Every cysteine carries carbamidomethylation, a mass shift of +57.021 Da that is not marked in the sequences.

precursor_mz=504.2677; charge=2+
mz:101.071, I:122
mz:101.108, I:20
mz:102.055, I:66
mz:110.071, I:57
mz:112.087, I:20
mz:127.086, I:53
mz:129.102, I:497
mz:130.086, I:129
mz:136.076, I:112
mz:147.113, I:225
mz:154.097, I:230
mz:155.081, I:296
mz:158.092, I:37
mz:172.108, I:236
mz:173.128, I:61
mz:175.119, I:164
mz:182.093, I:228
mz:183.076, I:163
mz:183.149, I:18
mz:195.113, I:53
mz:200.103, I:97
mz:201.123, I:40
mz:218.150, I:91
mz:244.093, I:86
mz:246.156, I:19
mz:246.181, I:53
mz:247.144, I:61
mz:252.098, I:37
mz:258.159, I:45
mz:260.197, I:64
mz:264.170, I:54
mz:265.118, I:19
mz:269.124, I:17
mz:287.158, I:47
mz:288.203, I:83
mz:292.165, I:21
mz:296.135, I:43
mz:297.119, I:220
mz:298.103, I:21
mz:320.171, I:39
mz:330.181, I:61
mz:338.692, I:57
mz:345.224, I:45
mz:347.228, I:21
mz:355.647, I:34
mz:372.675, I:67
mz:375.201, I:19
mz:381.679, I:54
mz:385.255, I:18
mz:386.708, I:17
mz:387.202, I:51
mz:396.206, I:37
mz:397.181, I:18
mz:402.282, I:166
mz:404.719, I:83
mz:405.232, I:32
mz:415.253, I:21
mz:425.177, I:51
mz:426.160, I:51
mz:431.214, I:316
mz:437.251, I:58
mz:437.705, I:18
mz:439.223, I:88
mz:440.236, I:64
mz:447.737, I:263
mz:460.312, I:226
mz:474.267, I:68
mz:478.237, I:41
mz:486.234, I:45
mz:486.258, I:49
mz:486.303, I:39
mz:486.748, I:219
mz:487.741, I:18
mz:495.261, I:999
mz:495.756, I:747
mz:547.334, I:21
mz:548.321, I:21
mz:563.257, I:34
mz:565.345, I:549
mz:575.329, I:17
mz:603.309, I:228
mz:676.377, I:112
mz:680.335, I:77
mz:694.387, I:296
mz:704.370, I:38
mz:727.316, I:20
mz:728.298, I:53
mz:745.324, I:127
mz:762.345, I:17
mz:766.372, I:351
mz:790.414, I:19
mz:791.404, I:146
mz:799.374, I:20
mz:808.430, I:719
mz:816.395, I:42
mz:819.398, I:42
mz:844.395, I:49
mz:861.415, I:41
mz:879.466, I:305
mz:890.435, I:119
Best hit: QANEYRVK (secure)
Modified residues: none; Elemental formula: C43H70N14O14; Calculated monoisotopic mass: 1006.5196 Da; Precursor mass error: +1.2 ppm; Termini: one end was not made by the enzyme
Identified fragments:
a1	101.071
immonium K	101.108
immonium E	102.055
immonium R-NH3	112.087
y1-H2O	129.102
y1-NH3	130.086
immonium Y	136.076
y1	147.113
a2	172.108
b2-H2O	182.093
b2-NH3	183.076
b2	200.103
internal NE	244.093
y2	246.181
b3-H2O	296.135
b3-NH3	297.119
internal YR	320.171
y5-H2O^2	338.692
b6-H2O^2	372.675
b6^2	381.679
y3-NH3	385.255
y6-NH3^2	396.206
y3	402.282
y6^2	404.719
b4-H2O	425.177
b4-NH3	426.160
b7^2	431.214
y7^2	440.236
precursor-H2O^2	495.261
precursor-NH3^2	495.756
y4-H2O	547.334
y4-NH3	548.321
internal NEYR	563.257
y4	565.345
y5-H2O	676.377
y5	694.387
b6-NH3	745.324
b6	762.345
y6-H2O	790.414
y6-NH3	791.404
y6	808.430
b7-NH3	844.395
b7	861.415
y7	879.466

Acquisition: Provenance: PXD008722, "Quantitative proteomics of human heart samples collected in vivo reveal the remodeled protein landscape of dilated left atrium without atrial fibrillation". The sample originates from Homo sapiens. Experimental condition: material: right atrium biopsy; clinical group: mitral valve regurgitation; fraction: 7. Digestion: trypsin. Recorded with HCD fragmentation (instrument: Q Exactive).